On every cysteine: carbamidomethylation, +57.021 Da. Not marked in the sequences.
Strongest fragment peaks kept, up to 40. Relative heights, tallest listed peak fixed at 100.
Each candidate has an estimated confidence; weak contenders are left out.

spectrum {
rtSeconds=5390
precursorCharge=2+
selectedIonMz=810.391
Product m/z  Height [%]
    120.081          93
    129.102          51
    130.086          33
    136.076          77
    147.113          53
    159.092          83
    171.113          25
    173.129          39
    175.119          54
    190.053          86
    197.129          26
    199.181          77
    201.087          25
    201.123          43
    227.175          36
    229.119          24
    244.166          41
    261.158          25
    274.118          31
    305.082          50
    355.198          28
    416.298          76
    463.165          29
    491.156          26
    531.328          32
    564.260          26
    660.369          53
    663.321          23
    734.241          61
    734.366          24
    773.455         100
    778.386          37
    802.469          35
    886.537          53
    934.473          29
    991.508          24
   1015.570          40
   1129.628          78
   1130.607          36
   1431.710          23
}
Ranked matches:
* (+42.01)-M(+15.99)DWNEILEDIRK (confidence 0.99)
Modifications: acetylation on the N-terminus and oxidation on M1 | Monoisotopic mass: 1618.7661 Da | Protein: Apolipoprotein L 10A (Apol10a, Q8CCA5) | Taxon: Mus musculus | Precursor neutral mass: 1618.767 Da | Order not shown by the fragments: I10-R11
Peaks accounted for: 129.102 = y1-18, 130.086 = y1-17, 147.113 = y1, 159.092 = imm(W), 190.053 = b1, 199.181 = internal-IL-28, 201.123 = internal-DI-28, 227.175 = internal-IL, 229.119 = internal-DI, 305.082 = b2, 416.298 = y3, 463.165 = a3, 491.156 = b3, 531.328 = y4, 660.369 = y5, 734.241 = b5, 773.455 = y6, 886.537 = y7, 1015.570 = y8, 1129.628 = y9

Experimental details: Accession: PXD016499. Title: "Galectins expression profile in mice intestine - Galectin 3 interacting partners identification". The sample originates from Mus musculus. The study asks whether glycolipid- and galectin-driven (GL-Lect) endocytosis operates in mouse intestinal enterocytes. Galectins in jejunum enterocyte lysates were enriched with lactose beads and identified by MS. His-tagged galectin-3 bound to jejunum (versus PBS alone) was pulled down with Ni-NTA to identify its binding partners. Experimental condition: strain: C57BL/6; material: jejunum enterocytes. Protease used: trypsin. Fragmentation = HCD.